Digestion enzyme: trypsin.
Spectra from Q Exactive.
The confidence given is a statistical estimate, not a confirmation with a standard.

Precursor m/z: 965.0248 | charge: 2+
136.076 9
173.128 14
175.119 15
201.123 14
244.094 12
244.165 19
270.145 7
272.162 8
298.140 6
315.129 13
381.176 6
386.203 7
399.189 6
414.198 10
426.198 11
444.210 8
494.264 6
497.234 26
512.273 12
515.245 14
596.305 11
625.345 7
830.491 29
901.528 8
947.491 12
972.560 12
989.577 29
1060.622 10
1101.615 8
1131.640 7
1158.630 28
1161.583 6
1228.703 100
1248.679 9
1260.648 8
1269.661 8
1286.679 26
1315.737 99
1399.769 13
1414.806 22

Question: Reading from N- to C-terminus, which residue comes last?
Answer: R, arginine.

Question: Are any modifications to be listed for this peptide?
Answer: Nope.

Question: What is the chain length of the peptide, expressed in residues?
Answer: Peptide length = 20 residues.

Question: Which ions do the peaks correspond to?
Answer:
  175.119 y1
  989.577 y9
  1060.622 y10
  1228.703 y12
  1315.737 y13
  1414.806 y14
  201.123 b2
  272.162 b3
  444.210 b5
  515.245 b6
  972.560 y9-NH3
  426.198 b5-H2O
  497.234 b6-H2O
  596.305 b7-H2O
  173.128 a2
  244.165 a3
  244.094 internal AGD
  315.129 internal AGDA

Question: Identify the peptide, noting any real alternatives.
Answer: TVAGDAVSPAAPVVFTLSAR (very strong, 99%)